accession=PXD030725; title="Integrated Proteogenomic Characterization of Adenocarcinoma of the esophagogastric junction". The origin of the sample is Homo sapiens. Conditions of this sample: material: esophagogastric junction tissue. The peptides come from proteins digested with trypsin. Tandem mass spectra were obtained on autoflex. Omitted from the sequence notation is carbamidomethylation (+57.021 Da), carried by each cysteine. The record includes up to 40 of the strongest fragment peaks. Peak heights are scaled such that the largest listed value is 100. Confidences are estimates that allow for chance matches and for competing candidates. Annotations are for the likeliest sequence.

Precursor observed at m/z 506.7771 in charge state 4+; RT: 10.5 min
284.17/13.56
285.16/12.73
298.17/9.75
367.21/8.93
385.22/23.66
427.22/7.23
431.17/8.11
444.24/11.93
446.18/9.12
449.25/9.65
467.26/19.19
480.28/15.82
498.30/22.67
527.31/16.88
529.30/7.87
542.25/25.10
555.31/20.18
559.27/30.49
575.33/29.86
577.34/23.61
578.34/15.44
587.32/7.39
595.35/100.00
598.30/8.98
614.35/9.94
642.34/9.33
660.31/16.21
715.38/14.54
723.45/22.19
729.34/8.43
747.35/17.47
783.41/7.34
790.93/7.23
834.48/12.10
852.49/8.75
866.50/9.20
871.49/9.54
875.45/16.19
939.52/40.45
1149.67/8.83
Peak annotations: y2 284.17 | internal-PLS 298.17 | y3-18 367.21 | y3 385.22 | b4-17 427.22 | b4 444.24 | internal-PITH 449.25 | y4-18 480.28 | y4 498.30 | b5-17 542.25 | internal-PLSEK 555.31 | b5 559.27 | y10^2+ 575.33 | y5-18 577.34 | y5-17 578.34 | y5 595.35 | b12-18^2+ 642.34 | b6 660.31 | b13^2+ 715.38 | y6 723.45 | b7-18 729.34 | b7 747.35 | y14^2+ 790.93 | y7-18 834.48 | y7 852.49 | b8 875.45 | y8 939.52 | y10 1149.67
ID: KSDLDTSKPLSEKPITHK
ID confidence: 99%
Modifications: none
Elemental formula: C88H150N24O30
Monoisotopic mass: 2023.0950 Da
Precursor error: -7.7 ppm
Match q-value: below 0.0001
Source protein: Solute carrier family 12 member 2 (SLC12A2, P55011)
Organism: Homo sapiens
Precursor neutral mass: 2023.079 Da
Order taken from the database: K1-L4, P9-L10, H17-K18